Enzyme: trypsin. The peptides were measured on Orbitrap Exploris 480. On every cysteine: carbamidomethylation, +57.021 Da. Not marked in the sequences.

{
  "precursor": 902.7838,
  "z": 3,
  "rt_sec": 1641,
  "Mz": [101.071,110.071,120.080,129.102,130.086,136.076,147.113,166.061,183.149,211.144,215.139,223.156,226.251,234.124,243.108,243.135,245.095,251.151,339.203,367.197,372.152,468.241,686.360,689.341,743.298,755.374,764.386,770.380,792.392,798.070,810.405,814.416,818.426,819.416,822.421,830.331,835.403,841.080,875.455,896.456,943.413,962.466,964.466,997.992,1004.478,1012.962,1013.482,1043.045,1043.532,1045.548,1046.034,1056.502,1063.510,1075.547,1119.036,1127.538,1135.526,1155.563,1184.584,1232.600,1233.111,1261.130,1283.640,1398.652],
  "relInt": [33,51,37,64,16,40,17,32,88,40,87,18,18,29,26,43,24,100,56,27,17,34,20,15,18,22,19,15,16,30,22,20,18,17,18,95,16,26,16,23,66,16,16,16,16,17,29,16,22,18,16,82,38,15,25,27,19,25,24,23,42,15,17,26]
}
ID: IEPLQTTYSFKDQVLISCDTGYK [0.99]
Modified residues: only the fixed ones
Bond coverage: 14 of 22
Stretches of unproven order: I1-E2, P3-L4, Y8-K11, C18-D19, G21-Y22
Fragment matches: 830.331 y7; 183.149 internal PL-CO; 215.139 a2; 1056.502 y9; 943.413 y8; 129.102 y1-H2O; 339.203 internal PLQ; 243.135 b2; 1233.111 y21++ M+1; 211.144 internal PL; 136.076 imm. Y; 1063.510 y18++; 120.080 imm. F; 468.241 y4; 101.071 imm. Q; 1127.538 y19++; 367.197 y3; 1398.652 y12; 1119.036 y19-NH3++; 1155.563 y10; 1232.600 y21++; 755.374 y13-NH3++; 743.298 y6; 372.152 y6++; 1283.640 y11; 147.113 y1; 130.086 y1-NH3; 1004.478 y17-NH3++; 962.466 y16++